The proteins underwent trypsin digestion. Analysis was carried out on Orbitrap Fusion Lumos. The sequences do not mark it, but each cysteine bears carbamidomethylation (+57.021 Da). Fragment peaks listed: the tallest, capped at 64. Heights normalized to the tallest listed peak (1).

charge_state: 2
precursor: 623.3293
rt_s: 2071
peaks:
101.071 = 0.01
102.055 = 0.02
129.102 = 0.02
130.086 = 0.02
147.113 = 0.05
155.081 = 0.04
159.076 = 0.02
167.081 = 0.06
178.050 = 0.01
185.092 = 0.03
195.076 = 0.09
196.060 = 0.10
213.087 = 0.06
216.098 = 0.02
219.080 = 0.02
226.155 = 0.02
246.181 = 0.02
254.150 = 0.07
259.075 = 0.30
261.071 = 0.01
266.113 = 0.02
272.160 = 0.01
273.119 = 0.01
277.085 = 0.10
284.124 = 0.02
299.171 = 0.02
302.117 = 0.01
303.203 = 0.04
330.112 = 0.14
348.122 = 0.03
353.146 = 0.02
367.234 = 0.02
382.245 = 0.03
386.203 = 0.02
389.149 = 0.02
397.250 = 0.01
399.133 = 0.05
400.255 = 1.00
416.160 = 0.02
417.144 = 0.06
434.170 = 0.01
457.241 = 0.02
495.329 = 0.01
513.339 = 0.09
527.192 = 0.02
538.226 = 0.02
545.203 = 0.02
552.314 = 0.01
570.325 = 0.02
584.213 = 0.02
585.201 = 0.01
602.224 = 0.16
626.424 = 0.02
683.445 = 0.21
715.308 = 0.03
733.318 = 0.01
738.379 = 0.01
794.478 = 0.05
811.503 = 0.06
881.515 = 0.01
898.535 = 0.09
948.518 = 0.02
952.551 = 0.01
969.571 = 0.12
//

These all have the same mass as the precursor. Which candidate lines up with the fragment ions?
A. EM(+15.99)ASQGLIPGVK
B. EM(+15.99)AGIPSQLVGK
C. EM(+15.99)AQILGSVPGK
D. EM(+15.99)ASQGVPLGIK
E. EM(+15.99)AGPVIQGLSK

Answer: A, EM(+15.99)ASQGLIPGVK.

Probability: 99%
Peak identities: 101.071 -> immonium Q, 102.055 -> a1, 129.102 -> y1-H2O, 130.086 -> y1-NH3, 147.113 -> y1, 155.081 -> internal PG, 159.076 -> internal AS, 213.087 -> b2-CH4SO, 216.098 -> internal SQ, 219.080 -> internal M(+15.99)A, 246.181 -> y2, 254.150 -> internal PGV, 259.075 -> b2-H2O, 273.119 -> internal SQG, 277.085 -> b2, 284.124 -> b3-CH4SO, 299.171 -> internal QGL, 303.203 -> y3, 330.112 -> b3-H2O, 348.122 -> b3, 367.234 -> internal IPGV, 382.245 -> y4-H2O, 386.203 -> internal SQGL, 400.255 -> y4, 417.144 -> b4-H2O, 434.170 -> internal M(+15.99)ASQ, 513.339 -> y5, 545.203 -> b5-H2O, 602.224 -> b6-H2O, 626.424 -> y6, 683.445 -> y7, 715.308 -> b7-H2O, 733.318 -> b7, 794.478 -> y8-NH3, 811.503 -> y8, 881.515 -> y9-NH3, 898.535 -> y9, 952.551 -> y10-NH3, 969.571 -> y10